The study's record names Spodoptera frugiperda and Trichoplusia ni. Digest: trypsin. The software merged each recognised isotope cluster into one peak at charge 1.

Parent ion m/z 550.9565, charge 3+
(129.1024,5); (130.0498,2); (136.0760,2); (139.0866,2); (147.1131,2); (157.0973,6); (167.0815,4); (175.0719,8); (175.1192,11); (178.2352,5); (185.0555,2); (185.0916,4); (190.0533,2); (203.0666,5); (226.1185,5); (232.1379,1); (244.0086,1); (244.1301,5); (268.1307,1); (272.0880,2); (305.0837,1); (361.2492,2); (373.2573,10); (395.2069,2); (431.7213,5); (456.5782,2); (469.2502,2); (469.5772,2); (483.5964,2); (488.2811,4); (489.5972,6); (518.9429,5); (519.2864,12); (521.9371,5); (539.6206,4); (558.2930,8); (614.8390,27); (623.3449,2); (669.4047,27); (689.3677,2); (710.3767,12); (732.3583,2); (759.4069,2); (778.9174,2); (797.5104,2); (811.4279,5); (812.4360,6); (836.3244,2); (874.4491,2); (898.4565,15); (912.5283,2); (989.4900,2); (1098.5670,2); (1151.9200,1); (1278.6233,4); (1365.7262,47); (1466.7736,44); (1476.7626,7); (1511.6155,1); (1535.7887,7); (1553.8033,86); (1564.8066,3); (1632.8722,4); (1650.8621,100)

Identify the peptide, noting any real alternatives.
PSTHLNLREDDVVR
Conf.: very high, 99%

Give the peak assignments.
a2 (157.0973); b2-H2O (167.0815); y1 (175.1192); b2 (185.0916); b3-H2O (268.1307); y3 (373.2573); y4 (488.2811); y12^3 (489.5972); y9^2 (558.2930); y10^2 (614.8390); y6 (732.3583); y9-NH3 (1098.5670); b11 (1278.6233); y11 (1365.7262); y12 (1466.7736); b13 (1476.7626); y13-H2O (1535.7887); y13 (1553.8033); p (1650.8621)